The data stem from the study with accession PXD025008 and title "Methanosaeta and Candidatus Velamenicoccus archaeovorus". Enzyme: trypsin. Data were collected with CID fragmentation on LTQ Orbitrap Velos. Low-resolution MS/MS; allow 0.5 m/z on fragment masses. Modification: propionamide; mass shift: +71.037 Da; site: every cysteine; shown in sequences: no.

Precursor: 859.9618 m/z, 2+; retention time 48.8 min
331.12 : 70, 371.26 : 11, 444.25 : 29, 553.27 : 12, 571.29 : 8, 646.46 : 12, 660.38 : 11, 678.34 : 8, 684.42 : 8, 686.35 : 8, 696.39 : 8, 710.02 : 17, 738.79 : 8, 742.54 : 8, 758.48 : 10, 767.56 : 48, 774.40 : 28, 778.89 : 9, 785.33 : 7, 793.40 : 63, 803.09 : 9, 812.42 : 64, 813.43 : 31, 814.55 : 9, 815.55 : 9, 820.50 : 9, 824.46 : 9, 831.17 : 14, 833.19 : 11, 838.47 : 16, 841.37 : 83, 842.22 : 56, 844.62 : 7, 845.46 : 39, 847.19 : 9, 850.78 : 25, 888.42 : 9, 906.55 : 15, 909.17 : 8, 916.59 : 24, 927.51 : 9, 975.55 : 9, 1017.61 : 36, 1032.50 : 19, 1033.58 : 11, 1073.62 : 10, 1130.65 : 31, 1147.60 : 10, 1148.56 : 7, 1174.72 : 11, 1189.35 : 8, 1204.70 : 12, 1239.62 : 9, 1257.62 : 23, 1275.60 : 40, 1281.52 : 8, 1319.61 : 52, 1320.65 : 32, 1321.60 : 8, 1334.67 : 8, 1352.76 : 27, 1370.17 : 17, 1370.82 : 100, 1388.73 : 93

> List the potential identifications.
SETASILTAAQTTIPSK (0.99)

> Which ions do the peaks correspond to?
331.12	y3
371.26	b4-H2O
444.25	y4
571.29	b6-H2O
646.46	y6
684.42	b7-H2O
774.40	y7
785.33	b8-H2O
845.46	y8
850.78	prec-H2O(2+)
916.59	y9
927.51	b10-H2O
1017.61	y10
1073.62	b11
1130.65	y11
1174.72	b12
1257.62	b13-H2O
1275.60	b13
1388.73	b14